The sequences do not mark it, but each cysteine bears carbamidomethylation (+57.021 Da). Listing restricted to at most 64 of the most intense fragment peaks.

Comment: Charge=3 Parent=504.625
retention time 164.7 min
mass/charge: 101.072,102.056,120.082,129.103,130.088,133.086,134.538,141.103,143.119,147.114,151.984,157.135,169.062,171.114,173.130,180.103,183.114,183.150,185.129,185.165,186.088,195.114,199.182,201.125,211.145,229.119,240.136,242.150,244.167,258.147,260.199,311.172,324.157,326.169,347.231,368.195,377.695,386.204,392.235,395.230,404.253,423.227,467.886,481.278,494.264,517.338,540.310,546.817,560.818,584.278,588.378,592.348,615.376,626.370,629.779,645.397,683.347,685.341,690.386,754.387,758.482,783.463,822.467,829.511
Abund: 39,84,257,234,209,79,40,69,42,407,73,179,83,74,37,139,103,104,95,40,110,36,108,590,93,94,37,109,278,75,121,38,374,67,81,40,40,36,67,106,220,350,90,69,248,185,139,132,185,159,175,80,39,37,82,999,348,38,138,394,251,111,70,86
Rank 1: IM(+15.99)PPEVAIGALGSIK (near certain, 99%)
Modifications: oxidation on M2; Molecular formula: C68H118N16O20S; Matched intensity: 55%; Taxon: Homo sapiens; Measured neutral mass: 1510.853 Da; Order taken from the database: I1-M2, P3-E5
Peak identities: y(1) +K at 147.11; y(2) +I at 260.20; y(3) +S at 347.23; y(4) +G at 404.25; y(5) +L at 517.34; y(6) +A at 588.38; y(7) +G at 645.40; y(8) +I at 758.48; y(13)^2+ at 626.37; b(5) at 584.28; b(6) +V at 683.35; b(7) +A at 754.39; y(1)-18 at 129.10; y(1)-17 at 130.09; b(7)-64 at 690.39; int. LGS-18 at 240.14; int. AIG at 242.15; int. LGS at 258.15; int. PPE at 324.16; int. PPEV at 423.23; int. PPEVA at 494.26; imm(E) at 102.06

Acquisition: Sample origin: Homo sapiens. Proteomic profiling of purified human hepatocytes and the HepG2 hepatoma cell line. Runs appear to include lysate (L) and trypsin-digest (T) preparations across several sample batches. Recorded for this sample: method: Q Exactive, LC-MS/MS. Fragmentation technique: HCD.